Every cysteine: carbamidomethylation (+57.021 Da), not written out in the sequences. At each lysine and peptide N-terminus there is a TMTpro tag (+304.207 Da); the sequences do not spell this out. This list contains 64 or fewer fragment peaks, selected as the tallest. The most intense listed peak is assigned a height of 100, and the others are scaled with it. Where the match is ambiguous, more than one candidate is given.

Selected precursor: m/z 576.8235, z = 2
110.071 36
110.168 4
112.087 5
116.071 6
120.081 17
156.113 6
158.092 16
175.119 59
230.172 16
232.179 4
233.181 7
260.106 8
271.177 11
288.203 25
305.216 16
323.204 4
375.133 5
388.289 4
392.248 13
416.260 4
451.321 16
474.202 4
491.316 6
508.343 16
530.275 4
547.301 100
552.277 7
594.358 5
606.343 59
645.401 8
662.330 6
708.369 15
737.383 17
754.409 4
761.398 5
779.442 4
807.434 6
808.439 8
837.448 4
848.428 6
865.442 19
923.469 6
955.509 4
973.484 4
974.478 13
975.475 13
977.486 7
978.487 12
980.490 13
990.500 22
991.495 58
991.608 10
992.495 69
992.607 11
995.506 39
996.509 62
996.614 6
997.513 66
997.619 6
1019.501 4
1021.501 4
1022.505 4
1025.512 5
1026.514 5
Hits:
1. SVDMQLR (almost certain)
Intensity explained: 37%
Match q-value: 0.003
Source protein: YLP motif-containing protein 1 (YLPM1, P49750)
Residues: 433-439
Species: Homo sapiens
Observed mass: 1151.632 Da
What each peak is: immonium R-NH3 112.087; y1-NH3 158.092; y1 175.119; y2-NH3 271.177; y2 288.203; tag ion 305.216; DMQ internal 375.133; b1 392.248; y3 416.260; VDMQ internal 474.202; b2 491.316; y4-NH3 530.275; y4 547.301; b3 606.343; y5 662.330; b4 737.383; y6 761.398; a5 837.448; b5 865.442

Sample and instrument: The analysed material came from Homo sapiens. Sample conditions: material: cells. The digest was prepared with trypsin. Fragmentation was done with HCD.